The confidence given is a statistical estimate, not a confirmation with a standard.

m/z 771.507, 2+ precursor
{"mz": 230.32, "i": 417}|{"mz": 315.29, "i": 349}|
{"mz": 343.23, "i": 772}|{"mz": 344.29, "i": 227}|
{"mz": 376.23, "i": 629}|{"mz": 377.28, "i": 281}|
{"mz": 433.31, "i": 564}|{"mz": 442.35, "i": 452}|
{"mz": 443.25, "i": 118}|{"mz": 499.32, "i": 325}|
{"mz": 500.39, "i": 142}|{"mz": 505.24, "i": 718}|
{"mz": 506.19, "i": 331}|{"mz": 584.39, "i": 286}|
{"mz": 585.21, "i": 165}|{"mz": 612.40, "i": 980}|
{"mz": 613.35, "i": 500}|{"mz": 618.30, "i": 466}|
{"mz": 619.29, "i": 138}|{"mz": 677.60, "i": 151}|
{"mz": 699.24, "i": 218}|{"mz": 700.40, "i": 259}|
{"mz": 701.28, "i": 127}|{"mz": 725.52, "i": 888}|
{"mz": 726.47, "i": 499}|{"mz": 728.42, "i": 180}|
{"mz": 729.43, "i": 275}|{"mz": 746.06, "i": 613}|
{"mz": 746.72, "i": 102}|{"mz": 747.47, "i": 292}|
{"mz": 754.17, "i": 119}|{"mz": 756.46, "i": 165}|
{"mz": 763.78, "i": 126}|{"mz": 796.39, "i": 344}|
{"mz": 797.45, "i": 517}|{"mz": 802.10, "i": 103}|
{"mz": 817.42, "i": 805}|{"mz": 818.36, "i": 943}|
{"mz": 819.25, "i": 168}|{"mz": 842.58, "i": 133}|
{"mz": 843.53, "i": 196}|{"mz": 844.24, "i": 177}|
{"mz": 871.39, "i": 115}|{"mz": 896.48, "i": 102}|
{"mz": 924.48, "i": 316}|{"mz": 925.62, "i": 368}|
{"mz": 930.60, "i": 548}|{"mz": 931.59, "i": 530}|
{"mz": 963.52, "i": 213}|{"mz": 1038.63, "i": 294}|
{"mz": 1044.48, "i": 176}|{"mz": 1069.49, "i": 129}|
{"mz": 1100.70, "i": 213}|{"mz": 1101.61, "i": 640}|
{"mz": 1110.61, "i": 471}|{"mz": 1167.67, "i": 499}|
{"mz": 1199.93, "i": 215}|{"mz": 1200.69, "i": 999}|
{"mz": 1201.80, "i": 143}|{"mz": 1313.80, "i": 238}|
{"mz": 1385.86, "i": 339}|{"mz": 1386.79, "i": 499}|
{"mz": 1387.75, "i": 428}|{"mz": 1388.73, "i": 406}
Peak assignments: {"376.23": "y_1 +K(tmt)", "505.24": "y_2 +E", "618.30": "y_3 +L", "817.42": "y_5 +AQ", "930.60": "y_6 +L", "1100.70": "y_8 +GL", "343.23": "b_1 +(tmt)-I", "442.35": "b_2 +V", "499.32": "b_3 +G", "612.40": "b_4 +L", "725.52": "b_5 +L", "796.39": "b_6 +A", "924.48": "b_7 +Q", "728.42": "y_4-H2O", "729.43": "y_4-NH3", "315.29": "a_1", "584.39": "a_4", "443.25": "b_2+i", "500.39": "b_3+i", "506.19": "y_2+i", "613.35": "b_4+i", "619.29": "y_3+i", "726.47": "b_5+i"}
Peptide matches:
  (tmt)-IVGLLAQLEK(tmt)	99%
Mods: a TMT 6/10/11-plex tag on the N-terminus and a TMT 6/10/11-plex tag on K10
Molecular formula: C66[13C]8H130N14[15N]2O18
Cleavages seen: 9 of 9
Observed mass: 1540.999 Da
Order not fixed by the main ion series: none

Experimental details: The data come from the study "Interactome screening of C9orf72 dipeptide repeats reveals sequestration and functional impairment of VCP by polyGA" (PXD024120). The specimen is from Homo sapiens. The sample: strain: HEK293T; material: cells; extract: streptavidin pull-down of biotinylated proteins; mixed conditions: BioID2 alone, BioID2-polyGP, -polyGA, -polyPA, -polyGR, -polyPR, pools. Digestion: trypsin. MS2 spectra: CID, acquired on Orbitrap Fusion Lumos. Expect fragment mass errors of up to 0.5 m/z.